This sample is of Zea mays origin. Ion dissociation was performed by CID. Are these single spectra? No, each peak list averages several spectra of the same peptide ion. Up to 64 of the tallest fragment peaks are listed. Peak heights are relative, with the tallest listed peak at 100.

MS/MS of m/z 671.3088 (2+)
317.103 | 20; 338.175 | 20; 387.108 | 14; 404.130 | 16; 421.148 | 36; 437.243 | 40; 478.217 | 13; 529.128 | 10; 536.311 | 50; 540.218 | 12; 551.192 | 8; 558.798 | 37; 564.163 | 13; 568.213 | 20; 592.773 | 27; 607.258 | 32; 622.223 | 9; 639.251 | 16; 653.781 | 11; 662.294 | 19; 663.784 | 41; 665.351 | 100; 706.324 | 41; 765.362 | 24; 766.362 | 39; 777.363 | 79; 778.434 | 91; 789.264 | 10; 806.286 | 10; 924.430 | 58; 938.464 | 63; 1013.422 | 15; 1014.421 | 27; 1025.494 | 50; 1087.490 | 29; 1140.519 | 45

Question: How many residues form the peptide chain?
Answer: Residue count: 11.

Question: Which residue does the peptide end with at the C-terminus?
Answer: Arginine, R.

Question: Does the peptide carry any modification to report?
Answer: Yes. Present: carbamidomethylation on C5.

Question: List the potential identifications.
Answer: SNDSC[+57.0215]LEVVYR - almost certain

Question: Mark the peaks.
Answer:
665.351	y5
778.434	y6
938.464	y7
536.311	y4
1025.494	y8
1140.519	y9
437.243	y3
338.175	y2
317.103	b3
662.294	parent-18^2+
387.108	b4-17
564.163	b5
806.286	b7
789.264	b7-17

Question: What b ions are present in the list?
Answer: b3, b5 and b7.

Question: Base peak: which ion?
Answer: The ion y5 accounts for m/z 665.351: the last 5 residues (EVVYR), charge 1+.